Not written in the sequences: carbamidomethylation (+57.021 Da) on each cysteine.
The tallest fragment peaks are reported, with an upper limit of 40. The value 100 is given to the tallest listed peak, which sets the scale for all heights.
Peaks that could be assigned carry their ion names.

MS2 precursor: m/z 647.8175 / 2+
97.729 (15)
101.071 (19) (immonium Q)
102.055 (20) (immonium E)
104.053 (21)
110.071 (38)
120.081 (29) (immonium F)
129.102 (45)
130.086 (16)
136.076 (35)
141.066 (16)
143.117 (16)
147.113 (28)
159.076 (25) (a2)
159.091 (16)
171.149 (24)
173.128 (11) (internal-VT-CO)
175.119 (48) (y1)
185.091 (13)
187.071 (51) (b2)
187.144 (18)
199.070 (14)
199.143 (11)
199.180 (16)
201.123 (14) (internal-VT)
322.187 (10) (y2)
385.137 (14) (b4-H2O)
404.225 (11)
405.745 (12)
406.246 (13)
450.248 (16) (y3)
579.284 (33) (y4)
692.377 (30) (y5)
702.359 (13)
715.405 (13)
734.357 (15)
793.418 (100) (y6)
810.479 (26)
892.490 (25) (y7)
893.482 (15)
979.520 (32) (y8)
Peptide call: GEESVTLEQFR - confident, 99%
PTMs: none
Error: +0.3 ppm
Share of listed intensity explained: 51%
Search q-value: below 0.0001
Neutral mass: 1293.620 Da

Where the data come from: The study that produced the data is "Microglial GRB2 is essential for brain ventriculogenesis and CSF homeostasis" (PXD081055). This sample is of Mus musculus origin. Sample details: material: whole brain; genotype: wild type (Grb2 fl/fl control). The digestion used trypsin. Instrument used: Q Exactive Plus. Fragmentation used: HCD.